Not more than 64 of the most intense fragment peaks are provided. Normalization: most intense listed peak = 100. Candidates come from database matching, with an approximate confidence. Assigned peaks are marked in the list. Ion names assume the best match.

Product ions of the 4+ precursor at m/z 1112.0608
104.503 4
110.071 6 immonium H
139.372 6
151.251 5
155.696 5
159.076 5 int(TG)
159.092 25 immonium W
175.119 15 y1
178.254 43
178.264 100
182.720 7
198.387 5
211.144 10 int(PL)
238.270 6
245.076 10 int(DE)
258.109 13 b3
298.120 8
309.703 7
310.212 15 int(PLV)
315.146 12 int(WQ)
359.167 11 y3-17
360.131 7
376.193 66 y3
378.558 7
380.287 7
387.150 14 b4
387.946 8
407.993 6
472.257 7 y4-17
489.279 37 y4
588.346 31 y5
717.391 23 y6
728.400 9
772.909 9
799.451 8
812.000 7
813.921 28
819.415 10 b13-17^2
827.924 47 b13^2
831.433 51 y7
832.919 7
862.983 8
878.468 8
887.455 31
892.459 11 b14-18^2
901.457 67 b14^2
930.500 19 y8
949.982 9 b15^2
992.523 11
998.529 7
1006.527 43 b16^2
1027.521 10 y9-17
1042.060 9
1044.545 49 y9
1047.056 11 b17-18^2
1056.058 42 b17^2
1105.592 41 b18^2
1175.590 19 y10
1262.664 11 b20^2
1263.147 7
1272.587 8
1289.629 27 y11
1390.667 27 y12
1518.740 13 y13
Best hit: AADEVAEGK[+304.2071]LNDHFPLVVWQTGSGTQTNMNVNEVISNR
Match confidence: almost certain
Molecular formula: C185[13C]7H303N53[15N]2O64S
Monoisotopic mass: 4444.2042 Da
Share of listed intensity explained: 67%
Protein: Fumarate hydratase, mitochondrial (Fh, P97807)
Organism: Mus musculus
Order not shown by the fragments: A1-D3, V5-H13, W19-Q20, T21-T25, S36-N37

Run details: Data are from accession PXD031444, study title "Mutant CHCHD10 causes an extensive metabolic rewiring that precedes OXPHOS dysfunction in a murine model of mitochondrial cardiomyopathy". The sample material stems from Mus musculus. The sample: material: heart. Protein digestion was performed with trypsin. These are HCD spectra acquired on Orbitrap Fusion Lumos.